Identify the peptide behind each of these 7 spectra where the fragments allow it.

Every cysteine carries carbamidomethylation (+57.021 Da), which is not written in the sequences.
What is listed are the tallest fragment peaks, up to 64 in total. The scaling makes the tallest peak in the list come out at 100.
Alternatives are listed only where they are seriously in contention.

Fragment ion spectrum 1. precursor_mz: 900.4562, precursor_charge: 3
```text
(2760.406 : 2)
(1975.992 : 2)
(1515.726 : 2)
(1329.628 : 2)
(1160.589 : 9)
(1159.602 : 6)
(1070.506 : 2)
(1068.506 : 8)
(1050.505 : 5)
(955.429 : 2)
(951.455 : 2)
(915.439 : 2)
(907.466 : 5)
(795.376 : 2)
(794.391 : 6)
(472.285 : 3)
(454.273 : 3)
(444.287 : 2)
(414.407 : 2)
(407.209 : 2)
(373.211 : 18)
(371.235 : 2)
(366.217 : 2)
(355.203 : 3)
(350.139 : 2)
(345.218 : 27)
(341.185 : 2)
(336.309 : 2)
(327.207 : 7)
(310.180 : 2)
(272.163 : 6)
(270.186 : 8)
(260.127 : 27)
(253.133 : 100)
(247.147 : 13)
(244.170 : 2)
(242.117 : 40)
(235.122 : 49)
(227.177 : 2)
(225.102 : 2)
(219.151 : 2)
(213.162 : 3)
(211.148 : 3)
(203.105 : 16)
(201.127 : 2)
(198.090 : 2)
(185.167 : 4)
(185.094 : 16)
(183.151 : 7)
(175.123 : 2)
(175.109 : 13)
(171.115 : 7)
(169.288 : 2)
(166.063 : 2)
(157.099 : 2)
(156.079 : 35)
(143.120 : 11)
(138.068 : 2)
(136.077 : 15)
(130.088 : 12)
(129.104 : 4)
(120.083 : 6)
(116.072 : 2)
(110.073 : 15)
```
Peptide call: VIGTKQVTSHADDVM(ox)YLFNAKAM(ox)K
Estimated probability: 55%
Alternative assignments: anything else 45%
Precursor neutral mass: 2698.347 Da
Ion assignments: 110.073 (imm(H)); 120.083 (imm(F)); 129.104 (y1-H2O); 130.088 (y1-NH3); 136.077 (imm(Y)); 185.167 (a2); 213.162 (b2); 247.147 (y4++); 270.186 (b3); 371.235 (b4); 1159.602 (b21-NH3++)

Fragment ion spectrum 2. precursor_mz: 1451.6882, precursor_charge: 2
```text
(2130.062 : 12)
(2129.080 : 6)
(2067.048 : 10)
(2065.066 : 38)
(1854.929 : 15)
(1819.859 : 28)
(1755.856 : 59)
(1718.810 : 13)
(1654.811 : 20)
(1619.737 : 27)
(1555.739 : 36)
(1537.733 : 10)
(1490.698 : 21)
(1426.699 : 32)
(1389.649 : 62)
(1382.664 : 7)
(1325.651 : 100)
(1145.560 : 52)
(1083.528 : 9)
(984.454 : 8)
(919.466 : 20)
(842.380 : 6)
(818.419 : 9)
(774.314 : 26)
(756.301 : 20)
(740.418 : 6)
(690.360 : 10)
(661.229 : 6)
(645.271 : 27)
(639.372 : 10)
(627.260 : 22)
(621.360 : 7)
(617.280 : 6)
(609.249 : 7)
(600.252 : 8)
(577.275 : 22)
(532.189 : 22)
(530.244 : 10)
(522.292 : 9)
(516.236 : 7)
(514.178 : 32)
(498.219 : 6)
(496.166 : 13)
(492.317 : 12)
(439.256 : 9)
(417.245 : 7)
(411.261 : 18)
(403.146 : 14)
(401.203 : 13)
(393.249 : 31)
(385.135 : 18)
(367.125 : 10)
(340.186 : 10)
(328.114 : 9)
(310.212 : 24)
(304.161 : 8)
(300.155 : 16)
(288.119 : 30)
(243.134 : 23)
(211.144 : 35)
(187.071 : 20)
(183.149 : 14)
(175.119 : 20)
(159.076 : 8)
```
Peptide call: EDTGELEPLVTVETPM(ox)PETQICLER
Estimated probability: 99%
Alternative assignments: nothing close
Mass error: -0.2 ppm; Bonds covered: 18 of 24; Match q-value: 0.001; Precursor neutral mass: 2901.362 Da; Order not fixed by the main ion series: E1-G4, P8-L9, P15-M16, P17-E18
Ion assignments: 159.076 (internal TG); 175.119 (y1); 183.149 (internal PL-CO); 187.071 (internal GE); 211.144 (internal PL); 243.134 (internal EL); 288.119 (internal TGE); 300.155 (internal GEL); 304.161 (y2); 310.212 (internal PLV); 328.114 (b3-H2O); 340.186 (internal LEP); 385.135 (b4-H2O); 401.203 (internal TGEL); 403.146 (b4); 411.261 (internal PLVT); 417.245 (y3); 439.256 (internal EPLV); 514.178 (b5-H2O); 532.189 (b5); 577.275 (y4); 617.280 (a6); 627.260 (b6-H2O); 639.372 (internal PLVTVE); 645.271 (b6); 690.360 (y5); 756.301 (b7-H2O); 774.314 (b7); 818.419 (y6); 919.466 (y7); 984.454 (b9); 1083.528 (b10); 1145.560 (y9); 1325.651 (y11-CH4SO); 1389.649 (y11); 1426.699 (y12-CH4SO); 1490.698 (y12); 1555.739 (y13-CH4SO); 1619.737 (y13); 1654.811 (y14-CH4SO); 1718.810 (y14); 1755.856 (y15-CH4SO); 1819.859 (y15); 1854.929 (y16-CH4SO); 2065.066 (y18-CH4SO)

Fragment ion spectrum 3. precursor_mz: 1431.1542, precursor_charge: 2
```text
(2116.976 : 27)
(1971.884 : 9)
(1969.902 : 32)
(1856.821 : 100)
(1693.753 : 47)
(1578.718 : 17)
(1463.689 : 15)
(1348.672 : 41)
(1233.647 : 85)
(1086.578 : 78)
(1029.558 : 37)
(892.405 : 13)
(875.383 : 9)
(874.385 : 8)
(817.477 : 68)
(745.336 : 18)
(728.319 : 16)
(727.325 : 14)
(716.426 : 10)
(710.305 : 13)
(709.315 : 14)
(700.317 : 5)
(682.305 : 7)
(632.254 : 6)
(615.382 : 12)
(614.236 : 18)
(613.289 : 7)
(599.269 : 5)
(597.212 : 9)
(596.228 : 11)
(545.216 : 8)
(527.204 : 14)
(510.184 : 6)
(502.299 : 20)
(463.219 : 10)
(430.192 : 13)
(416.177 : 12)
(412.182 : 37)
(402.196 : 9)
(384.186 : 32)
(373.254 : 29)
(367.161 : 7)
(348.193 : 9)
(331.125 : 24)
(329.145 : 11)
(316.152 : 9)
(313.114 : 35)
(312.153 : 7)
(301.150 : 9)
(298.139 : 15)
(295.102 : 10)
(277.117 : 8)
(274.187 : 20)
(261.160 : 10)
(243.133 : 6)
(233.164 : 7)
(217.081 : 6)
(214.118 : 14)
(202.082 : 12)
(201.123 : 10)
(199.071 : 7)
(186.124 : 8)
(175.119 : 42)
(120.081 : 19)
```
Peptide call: ESNVDSLFIYDDDDFGPDTTLEVVR
Estimated probability: 99%
Alternative assignments: nothing close
Mass error: +0.4 ppm; Bonds covered: 22 of 24; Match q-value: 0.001; Precursor neutral mass: 2860.294 Da; Order not fixed by the main ion series: E1-S2, P17-D18
Ion assignments: 120.081 (imm(F)); 175.119 (y1); 186.124 (internal NV-CO); 199.071 (b2-H2O); 201.123 (internal SL); 202.082 (internal SN); 214.118 (internal NV); 217.081 (b2); 233.164 (internal LF-CO); 243.133 (internal LE); 261.160 (internal LF); 274.187 (y2); 298.139 (internal DSL-H2O); 301.150 (internal SNV); 313.114 (b3-H2O); 316.152 (internal DSL); 329.145 (internal NVD); 331.125 (b3); 348.193 (internal SLF); 373.254 (y3); 402.196 (a4); 412.182 (b4-H2O); 416.177 (internal SNVD); 430.192 (b4); 463.219 (internal DSLF); 502.299 (y4); 527.204 (b5-H2O); 545.216 (b5); 614.236 (b6-H2O); 615.382 (y5); 632.254 (b6); 716.426 (y6); 727.325 (b7-H2O); 745.336 (b7); 817.477 (y7); 874.385 (b8-H2O); 875.383 (b8-NH3); 892.405 (b8); 1029.558 (y9); 1086.578 (y10); 1233.647 (y11); 1348.672 (y12); 1463.689 (y13); 1578.718 (y14); 1693.753 (y15); 1856.821 (y16); 1969.902 (y17); 2116.976 (y18)

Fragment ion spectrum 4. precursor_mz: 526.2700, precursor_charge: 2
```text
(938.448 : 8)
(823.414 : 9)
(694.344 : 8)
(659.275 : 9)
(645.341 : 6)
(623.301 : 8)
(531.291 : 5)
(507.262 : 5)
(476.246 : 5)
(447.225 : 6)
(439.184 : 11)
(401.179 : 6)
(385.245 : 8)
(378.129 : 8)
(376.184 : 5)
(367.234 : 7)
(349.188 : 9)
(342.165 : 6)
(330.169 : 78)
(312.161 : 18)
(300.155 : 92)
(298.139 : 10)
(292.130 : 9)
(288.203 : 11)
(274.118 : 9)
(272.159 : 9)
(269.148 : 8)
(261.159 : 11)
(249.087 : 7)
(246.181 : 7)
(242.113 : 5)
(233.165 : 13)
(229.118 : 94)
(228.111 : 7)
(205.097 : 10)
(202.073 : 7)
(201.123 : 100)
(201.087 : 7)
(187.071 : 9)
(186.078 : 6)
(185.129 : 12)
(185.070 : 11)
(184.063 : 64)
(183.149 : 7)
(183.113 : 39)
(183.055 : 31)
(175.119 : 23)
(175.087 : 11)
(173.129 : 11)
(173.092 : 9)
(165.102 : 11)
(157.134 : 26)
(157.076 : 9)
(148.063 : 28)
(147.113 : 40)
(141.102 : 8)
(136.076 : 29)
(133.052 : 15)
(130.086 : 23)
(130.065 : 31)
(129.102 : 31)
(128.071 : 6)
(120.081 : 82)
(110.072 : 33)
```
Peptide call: LDSIFDDVK
Estimated probability: 75%
Alternative assignments: anything else 25%
Precursor neutral mass: 1050.525 Da
Ion assignments: 120.081 (imm(F)); 129.102 (y1-H2O); 130.086 (y1-NH3); 147.113 (y1); 201.123 (a2); 229.118 (b2); 246.181 (y2); 298.139 (b3-H2O); 376.184 (internal IFD); 378.129 (internal FDD); 623.301 (y5); 823.414 (y7); 938.448 (y8)

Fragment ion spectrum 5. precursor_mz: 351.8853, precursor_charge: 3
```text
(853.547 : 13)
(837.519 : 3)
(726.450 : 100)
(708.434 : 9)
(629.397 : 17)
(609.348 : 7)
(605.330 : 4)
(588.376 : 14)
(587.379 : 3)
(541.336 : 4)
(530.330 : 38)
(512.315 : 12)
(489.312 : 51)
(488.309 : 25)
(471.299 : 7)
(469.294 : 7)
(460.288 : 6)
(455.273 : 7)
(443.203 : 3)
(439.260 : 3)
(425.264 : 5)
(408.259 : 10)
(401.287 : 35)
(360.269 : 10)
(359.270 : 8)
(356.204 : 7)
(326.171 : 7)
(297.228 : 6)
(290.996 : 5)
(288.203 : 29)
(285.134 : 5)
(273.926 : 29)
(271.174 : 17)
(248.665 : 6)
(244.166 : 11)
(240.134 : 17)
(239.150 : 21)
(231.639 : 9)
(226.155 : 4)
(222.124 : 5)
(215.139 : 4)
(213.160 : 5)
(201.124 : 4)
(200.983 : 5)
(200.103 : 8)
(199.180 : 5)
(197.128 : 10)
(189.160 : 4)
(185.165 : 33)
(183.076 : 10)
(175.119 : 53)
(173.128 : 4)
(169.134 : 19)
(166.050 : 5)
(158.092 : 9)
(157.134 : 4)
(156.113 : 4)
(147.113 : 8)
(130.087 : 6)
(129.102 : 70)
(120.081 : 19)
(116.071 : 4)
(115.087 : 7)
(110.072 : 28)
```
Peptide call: AQKPVELLR
Estimated probability: 99%
Alternative assignments: nothing close
Mass error: -0.1 ppm; Bonds covered: 7 of 8; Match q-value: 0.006; Precursor neutral mass: 1052.634 Da; Order not fixed by the main ion series: A1-Q2
Ion assignments: 158.092 (y1-NH3); 175.119 (y1); 183.076 (b2-NH3); 200.103 (b2); 271.174 (y2-NH3); 288.203 (y2); 326.171 (internal PVE); 401.287 (y3); 512.315 (y4-H2O); 530.330 (y4); 629.397 (y5); 708.434 (y6-H2O); 726.450 (y6); 837.519 (y7-NH3)

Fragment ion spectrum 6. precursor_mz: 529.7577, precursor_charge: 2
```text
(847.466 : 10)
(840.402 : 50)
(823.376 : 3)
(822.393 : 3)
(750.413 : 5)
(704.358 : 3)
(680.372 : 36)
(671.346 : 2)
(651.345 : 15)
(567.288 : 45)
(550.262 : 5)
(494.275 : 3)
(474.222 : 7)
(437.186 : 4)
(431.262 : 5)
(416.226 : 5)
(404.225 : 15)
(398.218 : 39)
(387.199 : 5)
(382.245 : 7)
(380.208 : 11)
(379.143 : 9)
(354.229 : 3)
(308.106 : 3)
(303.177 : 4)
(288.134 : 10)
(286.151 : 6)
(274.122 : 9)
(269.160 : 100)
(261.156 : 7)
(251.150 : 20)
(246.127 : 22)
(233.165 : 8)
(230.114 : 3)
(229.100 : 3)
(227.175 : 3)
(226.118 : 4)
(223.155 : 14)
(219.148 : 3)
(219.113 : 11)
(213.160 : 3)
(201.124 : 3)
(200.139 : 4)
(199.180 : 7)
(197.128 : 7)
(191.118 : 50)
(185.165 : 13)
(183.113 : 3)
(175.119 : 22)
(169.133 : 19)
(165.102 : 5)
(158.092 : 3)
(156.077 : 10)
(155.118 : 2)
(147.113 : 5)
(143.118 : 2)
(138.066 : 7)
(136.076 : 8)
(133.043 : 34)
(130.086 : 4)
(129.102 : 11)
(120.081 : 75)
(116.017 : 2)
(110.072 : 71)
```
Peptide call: AFCLYTQR
Estimated probability: 98%
Alternative assignments: nothing close
Mass error: -0.6 ppm; Bonds covered: 6 of 7; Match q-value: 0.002; Precursor neutral mass: 1057.501 Da; Order not fixed by the main ion series: A1-F2
Ion assignments: 120.081 (imm(F)); 133.043 (imm(C(cam))); 136.076 (imm(Y)); 158.092 (y1-NH3); 175.119 (y1); 191.118 (a2); 219.113 (b2); 230.114 (internal TQ); 246.127 (internal CL-CO); 274.122 (internal CL); 286.151 (y2-NH3); 303.177 (y2); 308.106 (internal FC); 379.143 (b3); 387.199 (y3-NH3); 404.225 (y3); 437.186 (internal CLY); 474.222 (b4-H2O); 550.262 (y4-NH3); 567.288 (y4); 680.372 (y5); 822.393 (y6-H2O); 823.376 (y6-NH3); 840.402 (y6)

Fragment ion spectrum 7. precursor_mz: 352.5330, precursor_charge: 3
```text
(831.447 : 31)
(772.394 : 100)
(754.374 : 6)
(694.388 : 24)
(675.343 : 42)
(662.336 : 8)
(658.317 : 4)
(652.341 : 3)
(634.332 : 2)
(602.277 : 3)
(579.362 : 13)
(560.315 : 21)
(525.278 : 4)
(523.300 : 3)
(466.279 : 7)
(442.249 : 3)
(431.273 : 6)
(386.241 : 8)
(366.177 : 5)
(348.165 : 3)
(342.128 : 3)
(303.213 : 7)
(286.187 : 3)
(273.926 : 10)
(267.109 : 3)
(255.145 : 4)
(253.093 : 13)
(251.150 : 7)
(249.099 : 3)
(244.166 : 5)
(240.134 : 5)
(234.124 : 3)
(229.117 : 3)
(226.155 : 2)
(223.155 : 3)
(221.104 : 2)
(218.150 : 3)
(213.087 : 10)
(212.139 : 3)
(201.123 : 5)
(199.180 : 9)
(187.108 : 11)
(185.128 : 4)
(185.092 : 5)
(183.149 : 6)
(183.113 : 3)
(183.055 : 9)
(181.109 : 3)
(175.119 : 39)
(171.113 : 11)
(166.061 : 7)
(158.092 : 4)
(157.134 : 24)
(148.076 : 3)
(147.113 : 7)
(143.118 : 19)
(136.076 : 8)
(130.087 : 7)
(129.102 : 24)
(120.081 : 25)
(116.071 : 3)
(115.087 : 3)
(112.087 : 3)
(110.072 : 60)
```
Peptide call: VALPDEQKR
Estimated probability: 99%
Alternative assignments: nothing close
Mass error: +0.1 ppm; Bonds covered: 7 of 8; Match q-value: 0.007; Precursor neutral mass: 1054.577 Da; Order not fixed by the main ion series: V1-A2
Ion assignments: 112.087 (imm(R-NH3)); 143.118 (a2); 158.092 (y1-NH3); 171.113 (b2); 175.119 (y1); 286.187 (y2-NH3); 303.213 (y2); 342.128 (internal PDE); 431.273 (y3); 560.315 (y4); 658.317 (y5-NH3); 675.343 (y5); 772.394 (y6)

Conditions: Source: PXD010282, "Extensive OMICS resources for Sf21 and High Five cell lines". Species in the dataset: Spodoptera frugiperda and Trichoplusia ni. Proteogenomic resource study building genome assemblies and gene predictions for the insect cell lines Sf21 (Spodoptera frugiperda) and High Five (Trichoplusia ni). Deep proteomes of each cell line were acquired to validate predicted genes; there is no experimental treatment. For digestion, trypsin was used. Charge deconvolution was applied to those fragments whose charge was readable.